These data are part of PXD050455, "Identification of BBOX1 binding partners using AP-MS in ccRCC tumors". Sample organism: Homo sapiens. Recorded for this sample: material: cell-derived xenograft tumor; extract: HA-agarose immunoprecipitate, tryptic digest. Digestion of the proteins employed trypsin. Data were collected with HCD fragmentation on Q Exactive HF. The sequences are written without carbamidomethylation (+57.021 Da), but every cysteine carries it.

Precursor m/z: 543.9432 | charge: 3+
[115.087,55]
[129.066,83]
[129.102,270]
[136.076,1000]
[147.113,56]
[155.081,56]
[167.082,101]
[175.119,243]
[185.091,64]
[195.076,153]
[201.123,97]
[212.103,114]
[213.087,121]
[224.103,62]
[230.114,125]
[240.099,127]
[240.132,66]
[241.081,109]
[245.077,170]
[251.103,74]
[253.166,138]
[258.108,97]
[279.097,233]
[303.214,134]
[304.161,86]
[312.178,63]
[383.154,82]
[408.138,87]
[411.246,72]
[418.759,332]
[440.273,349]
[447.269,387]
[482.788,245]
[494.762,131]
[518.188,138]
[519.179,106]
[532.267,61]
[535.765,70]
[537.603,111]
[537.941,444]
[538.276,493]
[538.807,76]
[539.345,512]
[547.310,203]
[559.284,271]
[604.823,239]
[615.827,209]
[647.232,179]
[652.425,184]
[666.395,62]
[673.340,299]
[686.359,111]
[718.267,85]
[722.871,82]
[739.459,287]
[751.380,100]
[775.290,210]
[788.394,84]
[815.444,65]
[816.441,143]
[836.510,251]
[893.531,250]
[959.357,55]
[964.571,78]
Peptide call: QGVDIEAARKEEER
Estimated confidence: 0.99
Molecular formula: C66H112N22O26 | Precursor error: -2.5 ppm | Matched intensity: 22% | Protein: Protein phosphatase 1 regulatory subunit 12A (PPP1R12A, O14974) | Species: Homo sapiens | Observed mass: 1628.808 Da | Stretches of unproven order: A7-E12
Peak annotations: 538.276 is precursor-H2O+++ M+1 | 537.941 is precursor-H2O+++ | 673.340 is y(11)++ | 559.284 is y(9)++ | 175.119 is y(1) | 615.827 is y(10)++ | 494.762 is y(8)++ | 751.380 is y(13)++ | 304.161 is y(2) | 383.154 is b(4)-NH3 | 722.871 is y(12)++
Likely also present: QEYDEAGPSIVHRK (3+), giving 147.113 is y(1) | 258.108 is b(2) | 303.214 is y(2) | 440.273 is y(3) | 539.345 is y(4) | 652.425 is y(5) | 739.459 is y(6) | 836.510 is y(7) | 893.531 is y(8) | 964.571 is y(9)